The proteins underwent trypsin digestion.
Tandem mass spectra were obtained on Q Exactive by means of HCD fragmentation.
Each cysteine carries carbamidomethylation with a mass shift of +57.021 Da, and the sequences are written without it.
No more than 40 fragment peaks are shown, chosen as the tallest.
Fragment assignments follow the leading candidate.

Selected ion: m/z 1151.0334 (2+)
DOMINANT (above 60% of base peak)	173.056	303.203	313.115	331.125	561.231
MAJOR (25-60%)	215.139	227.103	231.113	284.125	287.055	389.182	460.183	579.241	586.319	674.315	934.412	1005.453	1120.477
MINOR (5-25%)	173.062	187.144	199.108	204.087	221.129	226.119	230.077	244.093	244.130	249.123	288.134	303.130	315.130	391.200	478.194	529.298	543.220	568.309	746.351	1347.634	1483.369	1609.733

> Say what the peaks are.
- 303.203: y3
- 529.298: y5
- 586.319: y6
- 746.351: y7
- 934.412: y9
- 1005.453: y10
- 1120.477: y11
- 1347.634: y13
- 1609.733: y15
- 173.056: b1
- 230.077: b2
- 331.125: b3
- 478.194: b4
- 579.241: b5
- 568.309: y6-18
- 313.115: b3-18
- 460.183: b4-18
- 561.231: b5-18
- 303.130: a3
- 187.144: internal TL-28
- 199.108: internal PE-28
- 215.139: internal TL
- 221.129: internal TF-28
- 227.103: internal PE
- 231.113: internal TF-18
- 244.093: internal DAG
- 244.130: internal DK
- 249.123: internal TF
- 284.125: internal GPE
- 391.200: internal FDK

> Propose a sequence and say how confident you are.
[Carbamyl]-EGTFTLFDKVDAGMCGPEGVK [0.90]

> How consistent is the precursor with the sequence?
Computed m/z 1151.0299, giving +3.0 ppm error.

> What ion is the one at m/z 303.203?
m/z 303.203 is identified as y3, representing the last 3 residues (GVK), charge 1+.

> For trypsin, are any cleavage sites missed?
Missed cleavage count: 1; located after K9.